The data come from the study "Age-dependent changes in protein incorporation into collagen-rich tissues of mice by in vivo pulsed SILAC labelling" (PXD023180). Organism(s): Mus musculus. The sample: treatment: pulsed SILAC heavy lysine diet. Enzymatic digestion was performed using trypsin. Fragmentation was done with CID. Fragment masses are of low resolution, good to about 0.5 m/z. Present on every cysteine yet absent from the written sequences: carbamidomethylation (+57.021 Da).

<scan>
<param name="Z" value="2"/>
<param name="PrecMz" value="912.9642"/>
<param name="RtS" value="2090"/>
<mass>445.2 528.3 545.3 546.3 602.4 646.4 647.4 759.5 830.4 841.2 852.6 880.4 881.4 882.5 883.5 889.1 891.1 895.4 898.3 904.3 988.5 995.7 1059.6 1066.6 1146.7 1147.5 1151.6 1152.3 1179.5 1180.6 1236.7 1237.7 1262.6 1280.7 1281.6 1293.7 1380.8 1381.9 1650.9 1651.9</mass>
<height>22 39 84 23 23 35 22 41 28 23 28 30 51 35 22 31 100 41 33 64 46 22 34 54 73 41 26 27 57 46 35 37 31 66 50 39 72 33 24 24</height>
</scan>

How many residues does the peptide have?
19 residues long.

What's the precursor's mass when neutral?
1823.914 Da, found by subtracting 1.00728 from the m/z and multiplying the difference by 2.

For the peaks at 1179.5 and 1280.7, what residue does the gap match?
Gap of 101.2 observed, consistent with residue mass 101.0 for threonine (T).

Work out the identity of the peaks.
545.3 y5; 1146.7 y12; 1380.8 y14; 1280.7 b14; 904.3 parent-H2O++; 1179.5 b13; 1066.6 b12; 1281.6 b14 isotope; 1180.6 b13 isotope; 988.5 y10; 1147.5 y12 isotope; 759.5 y7; 528.3 y5-NH3; 1293.7 y13; 646.4 y6; 1059.6 y11; 1381.9 y14 isotope; 1262.6 b14-H2O; 830.4 y8; 1151.6 a13; 1651.9 b18 isotope; 1650.9 b18; 841.2 y17++; 546.3 y5 isotope; 445.2 b5; 995.7 b11

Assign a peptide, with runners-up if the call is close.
{"SGGSRSFSAASAITPSVSR": 0.99}

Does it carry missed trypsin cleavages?
Yes, 1; the enzyme did not cut after R5.

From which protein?
Keratin, type II cytoskeletal 5 (Krt5, Q922U2), residues 11 to 29.